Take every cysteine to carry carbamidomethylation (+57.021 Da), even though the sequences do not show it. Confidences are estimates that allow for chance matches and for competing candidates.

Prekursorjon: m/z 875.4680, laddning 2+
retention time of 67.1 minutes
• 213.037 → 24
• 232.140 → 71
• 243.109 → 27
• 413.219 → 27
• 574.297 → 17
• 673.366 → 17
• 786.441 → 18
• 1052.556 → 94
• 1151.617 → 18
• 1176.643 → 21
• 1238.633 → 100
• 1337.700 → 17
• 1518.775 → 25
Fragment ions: 232.140 is y_2, 243.109 is int. NQ, 413.219 is b_4, 574.297 is y_6, 673.366 is y_7, 786.441 is y_8, 1052.556 is y_10, 1151.617 is y_11, 1176.643 is b_11, 1238.633 is y_12, 1337.700 is y_13, 1518.775 is b_15
Match: VANQVSVHEIVGAVDGR, near certain, 99%
Modifications: none; Calculated monoisotopic mass: 1748.9169 Da; Mass error: +2.6 ppm; Share of listed intensity explained: 95%; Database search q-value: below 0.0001; Source protein: Ribose-phosphate diphosphokinase (NMQ05_06000, A0ACD4B9B2); Protein positions: 226-242

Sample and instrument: Derived from Microbacterium sp. Sample details: strain: Viu2A. Proteolysis was carried out with trypsin. Source instrument: Q Exactive HF.